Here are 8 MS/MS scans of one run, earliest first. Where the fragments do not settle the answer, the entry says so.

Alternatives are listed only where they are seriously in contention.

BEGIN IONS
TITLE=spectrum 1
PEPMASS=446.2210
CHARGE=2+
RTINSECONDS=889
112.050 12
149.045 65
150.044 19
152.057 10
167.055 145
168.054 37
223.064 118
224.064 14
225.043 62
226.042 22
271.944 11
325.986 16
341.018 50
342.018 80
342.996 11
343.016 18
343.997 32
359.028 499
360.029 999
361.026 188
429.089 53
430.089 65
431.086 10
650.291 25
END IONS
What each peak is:
| m/z | ion |
|---|---|
| 650.291 | y5 |
Match: LQQMSER
Conf.: weak, 60%
Observed mass: 890.427 Da

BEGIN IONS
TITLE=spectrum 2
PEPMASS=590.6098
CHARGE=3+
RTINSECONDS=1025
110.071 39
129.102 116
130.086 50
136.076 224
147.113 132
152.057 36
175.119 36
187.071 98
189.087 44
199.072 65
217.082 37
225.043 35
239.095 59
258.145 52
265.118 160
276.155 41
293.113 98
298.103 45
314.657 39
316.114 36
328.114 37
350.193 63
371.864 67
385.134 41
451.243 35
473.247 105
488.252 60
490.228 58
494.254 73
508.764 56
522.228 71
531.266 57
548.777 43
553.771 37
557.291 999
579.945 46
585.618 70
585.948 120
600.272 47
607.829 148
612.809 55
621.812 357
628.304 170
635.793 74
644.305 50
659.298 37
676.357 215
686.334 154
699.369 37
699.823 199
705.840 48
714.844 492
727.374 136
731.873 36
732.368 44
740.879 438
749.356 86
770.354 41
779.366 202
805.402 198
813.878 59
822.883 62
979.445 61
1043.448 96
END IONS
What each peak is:
| m/z | ion |
|---|---|
| 147.113 | y1 +K |
| 1043.448 | y8 |
| 522.228 | y8^2 |
| 628.304 | b5 |
| 314.657 | b5^2 |
| 727.374 | b6 +V |
| 129.102 | y1-H2O |
| 130.086 | y1-NH3 |
| 979.445 | y8-CH4SO |
| 490.228 | y8-CH4SO^2 |
| 110.071 | immonium H |
Match: IDRNEVPEEQEHM[Oxidation]K
Conf.: weak, 60%
Observed mass: 1768.808 Da

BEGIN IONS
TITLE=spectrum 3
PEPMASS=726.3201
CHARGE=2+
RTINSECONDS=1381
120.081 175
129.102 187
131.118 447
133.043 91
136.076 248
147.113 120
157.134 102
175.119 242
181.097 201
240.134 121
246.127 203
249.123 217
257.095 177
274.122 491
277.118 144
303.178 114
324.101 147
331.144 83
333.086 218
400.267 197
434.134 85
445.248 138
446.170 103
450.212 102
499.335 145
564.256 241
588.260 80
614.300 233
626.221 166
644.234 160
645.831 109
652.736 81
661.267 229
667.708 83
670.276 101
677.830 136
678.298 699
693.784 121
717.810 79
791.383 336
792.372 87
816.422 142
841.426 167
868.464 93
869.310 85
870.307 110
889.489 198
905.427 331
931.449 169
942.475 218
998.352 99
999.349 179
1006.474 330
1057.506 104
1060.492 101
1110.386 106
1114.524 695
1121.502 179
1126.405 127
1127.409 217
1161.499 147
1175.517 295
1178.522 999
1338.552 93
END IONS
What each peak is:
| m/z | ion |
|---|---|
| 175.119 | y1 +R |
| 303.178 | y2 +Q |
| 450.212 | y3 +M[Oxidation] |
| 564.256 | y4 +N |
| 678.298 | y5 +N |
| 791.383 | y6 +L |
| 905.427 | y7 +N |
| 1006.474 | y8 +T |
| 1121.502 | y9 +D |
| 1178.522 | y10 +G |
| 1338.552 | y11 +C[Carbamidomethyl] |
| 274.122 | b2 +LC[Carbamidomethyl] |
| 331.144 | b3 +G |
| 446.170 | b4 +D |
| 661.267 | b6 +TN |
| 614.300 | y5-CH4SO |
| 841.426 | y7-CH4SO |
| 942.475 | y8-CH4SO |
| 1057.506 | y9-CH4SO |
| 1114.524 | y10-CH4SO |
| 1161.499 | y10-NH3 |
| 644.234 | b6-NH3 |
| 246.127 | a2 |
| 717.810 | precursor-NH3^2 |
| 333.086 | int. C[Carbamidomethyl]GD |
| 434.134 | int. C[Carbamidomethyl]GDT |
| 133.043 | immonium C(cam) |
Match: LC[Carbamidomethyl]GDTNLNNM[Oxidation]QR
Conf.: very strong, 99%
Mods: carbamidomethylation on C2 and oxidation on M10
Precursor error: -2.5 ppm
Source protein: Importin-5 (Ipo5, Q8BKC5)
Residues: 265-276
Protein's organism: Mus musculus
Observed mass: 1450.626 Da
Another precursor seems to contribute: YC[Carbamidomethyl]QEQDMC[Carbamidomethyl]C[Carbamidomethyl]R, charge 2, m/z 725.25; its peaks: b2 324.101, y4 626.221, y6 869.310, y7 998.352, y8 1126.405

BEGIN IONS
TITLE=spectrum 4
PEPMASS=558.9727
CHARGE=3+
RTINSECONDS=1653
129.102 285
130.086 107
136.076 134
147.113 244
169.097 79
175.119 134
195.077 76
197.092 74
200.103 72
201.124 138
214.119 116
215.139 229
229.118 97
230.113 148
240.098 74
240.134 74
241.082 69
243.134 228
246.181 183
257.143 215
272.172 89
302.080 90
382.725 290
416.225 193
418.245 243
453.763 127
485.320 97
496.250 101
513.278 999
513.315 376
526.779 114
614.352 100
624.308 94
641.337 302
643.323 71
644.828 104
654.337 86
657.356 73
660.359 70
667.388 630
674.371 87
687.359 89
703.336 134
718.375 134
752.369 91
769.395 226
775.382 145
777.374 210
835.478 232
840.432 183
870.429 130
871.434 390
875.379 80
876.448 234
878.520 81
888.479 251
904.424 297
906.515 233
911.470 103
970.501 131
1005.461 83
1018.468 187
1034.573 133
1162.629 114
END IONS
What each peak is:
| m/z | ion |
|---|---|
| 175.119 | y1 +R |
| 416.225 | y4 +PGS |
| 513.278 | y5 +P |
| 257.143 | y5^2 |
| 641.337 | y6 +Q |
| 769.395 | y7 +Q |
| 840.432 | y8 +A |
| 911.470 | y9 +A |
| 513.315 | b5 |
| 667.388 | b7 +PG |
| 382.725 | b8^2 +P |
| 835.478 | b9 +A |
| 418.245 | b9^2 |
| 906.515 | b10 +A |
| 453.763 | b10^2 |
| 1034.573 | b11 +Q |
| 1162.629 | b12 +Q |
| 200.103 | y4-NH3^2 |
| 496.250 | y5-NH3 |
| 624.308 | y6-NH3 |
| 752.369 | y7-NH3 |
| 485.320 | a5 |
| 878.520 | a10 |
| 169.097 | int. PA |
| 240.134 | int. PAA |
Match: LRGSVPGPAAQQPPGSR
Conf.: very strong, 99%
Mods: none
Precursor error: +0.1 ppm
Source protein: Two pore calcium channel protein 1 (Tpcn1, Q9EQJ0)
Residues: 794-810
Protein's organism: Mus musculus
Observed mass: 1673.896 Da

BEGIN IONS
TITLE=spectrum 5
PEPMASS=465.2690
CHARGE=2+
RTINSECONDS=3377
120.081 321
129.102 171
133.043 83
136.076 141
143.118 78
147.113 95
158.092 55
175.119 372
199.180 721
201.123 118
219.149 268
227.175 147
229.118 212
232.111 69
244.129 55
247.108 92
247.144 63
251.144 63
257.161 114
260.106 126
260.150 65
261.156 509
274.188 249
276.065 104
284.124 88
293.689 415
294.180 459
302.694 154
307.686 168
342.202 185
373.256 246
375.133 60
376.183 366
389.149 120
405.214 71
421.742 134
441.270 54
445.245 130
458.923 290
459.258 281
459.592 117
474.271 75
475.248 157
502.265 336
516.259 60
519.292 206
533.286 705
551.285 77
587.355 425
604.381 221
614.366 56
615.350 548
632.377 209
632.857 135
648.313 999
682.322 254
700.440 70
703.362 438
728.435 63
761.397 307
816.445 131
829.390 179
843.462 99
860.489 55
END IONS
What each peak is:
| m/z | ion |
|---|---|
| 147.113 | y1 +K |
| 376.183 | y4 +GDG |
| 703.362 | y7 +DVI |
| 816.445 | y8 +I |
| 227.175 | b2 +II |
| 342.202 | b3 +D |
| 441.270 | b4 +V |
| 129.102 | y1-H2O |
| 199.180 | a2 |
Match: IIDVIGDGK
Conf.: strong, 85%
Lower-ranked matches: IIDVIDGGK - very weak, 10%
The order of two neighbouring residues is in doubt.
Mods: none
Precursor error: +0.5 ppm
Source protein: EF-hand calcium binding domain 3 (Efcab3, A0A1D5RLM8)
Residues: 1296-1304
Protein's organism: Mus musculus
Observed mass: 928.523 Da

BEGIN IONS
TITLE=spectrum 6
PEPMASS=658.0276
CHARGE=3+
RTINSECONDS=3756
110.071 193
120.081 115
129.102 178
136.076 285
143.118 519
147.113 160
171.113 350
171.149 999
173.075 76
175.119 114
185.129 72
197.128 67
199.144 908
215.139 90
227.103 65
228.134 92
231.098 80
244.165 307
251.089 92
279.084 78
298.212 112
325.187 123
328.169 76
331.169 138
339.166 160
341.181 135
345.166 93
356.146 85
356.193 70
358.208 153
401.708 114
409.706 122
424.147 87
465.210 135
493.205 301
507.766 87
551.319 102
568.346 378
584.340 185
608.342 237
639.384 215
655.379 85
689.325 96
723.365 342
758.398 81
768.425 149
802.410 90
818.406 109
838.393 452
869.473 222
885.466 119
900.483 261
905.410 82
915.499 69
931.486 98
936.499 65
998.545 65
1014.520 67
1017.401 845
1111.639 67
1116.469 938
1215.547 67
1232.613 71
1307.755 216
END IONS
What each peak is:
| m/z | ion |
|---|---|
| 147.113 | y1 +K |
| 244.165 | y2 +P |
| 358.208 | y3 +N |
| 568.346 | y5 +PL |
| 639.384 | y6 +A |
| 768.425 | y7 +E |
| 869.473 | y8 +T |
| 171.113 | b2 +VA |
| 129.102 | y1-H2O |
| 341.181 | y3-NH3 |
| 551.319 | y5-NH3 |
| 331.169 | b6-H2O^2 |
| 143.118 | a2 |
| 325.187 | int. PLN |
| 465.210 | int. EHPT |
| 493.205 | int. EEHP |
| 110.071 | immonium H |
Match: VALEEHPTLLTEAPLNPK
Conf.: strong, 90%
Mods: none
Precursor error: -3.4 ppm
Source protein: Actg2 protein (Actg2, I6L9D2)
Residues: 97-114
Protein's organism: Mus musculus
Observed mass: 1971.061 Da

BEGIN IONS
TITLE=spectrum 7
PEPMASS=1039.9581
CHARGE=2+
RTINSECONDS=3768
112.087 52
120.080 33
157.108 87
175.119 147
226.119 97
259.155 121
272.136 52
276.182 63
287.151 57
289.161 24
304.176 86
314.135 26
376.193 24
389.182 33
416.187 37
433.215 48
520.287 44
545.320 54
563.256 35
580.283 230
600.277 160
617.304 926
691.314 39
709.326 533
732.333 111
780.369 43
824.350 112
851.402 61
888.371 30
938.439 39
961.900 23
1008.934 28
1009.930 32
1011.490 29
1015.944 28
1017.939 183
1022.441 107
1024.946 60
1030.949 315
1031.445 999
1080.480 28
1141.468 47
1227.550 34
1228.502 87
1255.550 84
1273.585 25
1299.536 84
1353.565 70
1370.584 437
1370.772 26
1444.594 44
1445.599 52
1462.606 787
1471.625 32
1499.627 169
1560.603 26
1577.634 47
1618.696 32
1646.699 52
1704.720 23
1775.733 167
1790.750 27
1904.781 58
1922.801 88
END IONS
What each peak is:
| m/z | ion |
|---|---|
| 175.119 | y1 +R |
| 289.161 | y2 +N |
| 376.193 | y3 +S |
| 433.215 | y4 +G |
| 580.283 | y5 +F |
| 709.326 | y6 +E |
| 824.350 | y7 +D |
| 1141.468 | y10 +TSE |
| 1228.502 | y11 +S |
| 1299.536 | y12 +A |
| 1462.606 | y13 +Y |
| 1577.634 | y14 +D |
| 1775.733 | y16 +PT |
| 888.371 | y16^2 |
| 1922.801 | y17 +F |
| 961.900 | y17^2 |
| 304.176 | b2 +RF |
| 617.304 | b5 +PTD |
| 780.369 | b6 +Y |
| 851.402 | b7 +A |
| 938.439 | b8 +S |
| 1255.550 | b11 +TSE |
| 1370.584 | b12 +D |
| 1499.627 | b13 +E |
| 1646.699 | b14 +F |
| 1790.750 | b16 +GS |
| 1904.781 | b17 +N |
| 157.108 | y1-H2O |
| 272.136 | y2-NH3 |
| 416.187 | y4-NH3 |
| 563.256 | y5-NH3 |
| 691.314 | y6-H2O |
| 1444.594 | y13-H2O |
| 1560.603 | y14-NH3 |
| 287.151 | b2-NH3 |
| 600.277 | b5-NH3 |
| 1353.565 | b12-NH3 |
| 276.182 | a2 |
| 1471.625 | a13 |
| 1618.696 | a14 |
| 1030.949 | precursor-H2O^2 |
| 1031.445 | precursor-NH3^2 |
| 314.135 | int. PTD |
| 112.087 | immonium R-NH3 |
| 120.080 | immonium F |
| 1445.599 | y13-H2O+i |
Match: RFPTDYASTSEDEFGSNR
Conf.: very strong, 99%
Mods: none
Precursor error: +1.9 ppm
Source protein: Centrosomal protein of 170 kDa (Cep170, Q6A065)
Residues: 1222-1239
Protein's organism: Mus musculus
Observed mass: 2077.902 Da

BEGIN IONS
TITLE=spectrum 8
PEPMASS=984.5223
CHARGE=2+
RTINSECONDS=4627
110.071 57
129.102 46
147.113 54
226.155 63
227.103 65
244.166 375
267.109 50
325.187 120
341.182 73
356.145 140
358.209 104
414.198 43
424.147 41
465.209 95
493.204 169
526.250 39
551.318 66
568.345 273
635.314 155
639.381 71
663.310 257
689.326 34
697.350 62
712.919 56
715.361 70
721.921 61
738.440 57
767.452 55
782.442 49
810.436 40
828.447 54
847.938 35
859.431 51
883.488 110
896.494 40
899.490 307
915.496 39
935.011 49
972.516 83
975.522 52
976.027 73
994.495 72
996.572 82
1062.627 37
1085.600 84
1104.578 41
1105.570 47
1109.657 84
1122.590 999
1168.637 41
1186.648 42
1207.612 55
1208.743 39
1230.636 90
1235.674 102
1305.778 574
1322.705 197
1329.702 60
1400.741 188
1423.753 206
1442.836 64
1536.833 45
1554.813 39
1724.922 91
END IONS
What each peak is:
| m/z | ion |
|---|---|
| 147.113 | y1 +K |
| 767.452 | y6 |
| 896.494 | y7 +E |
| 1122.590 | y9 +PE |
| 1235.674 | y10 +I |
| 1322.705 | y11 +S |
| 1423.753 | y12 +T |
| 1536.833 | y13 +L |
| 129.102 | y1-H2O |
| 1104.578 | y9-H2O |
| 1105.570 | y9-NH3 |
| 414.198 | b5-H2O |
| 715.361 | b8-H2O |
| 828.447 | b9-H2O |
| 975.522 | precursor-H2O^2 |
| 356.145 | int. PEE |
| 110.071 | immonium H |
| 976.027 | precursor-H2O^2+i |
Match: LGSSSLTSIPEEVREHVK
Conf.: strong, 90%
Mods: none
Precursor error: -1.2 ppm
Source protein: SCY1-like protein 2 (Scyl2, Q8CFE4)
Residues: 288-305
Protein's organism: Mus musculus
Observed mass: 1967.030 Da

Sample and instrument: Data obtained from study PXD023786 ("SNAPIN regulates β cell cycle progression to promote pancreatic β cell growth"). The specimen is from Mus musculus. Anti-Flag immunoprecipitation eluates from Min6 cells were reduced with DTT, alkylated with iodoacetamide, digested with trypsin on 10 kDa filters (FASP), desalted on StageTips, and analysed by shotgun LC-MS/MS on an Orbitrap Fusion Lumos. Recorded for this sample: strain: Min6; material: pancreatic beta cell line cells; treatment: anti-Flag pull-down; extract: Flag immunoprecipitation eluate. The enzyme used for digestion was trypsin. The instrument in this experiment was Orbitrap Fusion Lumos; ions were fragmented by HCD.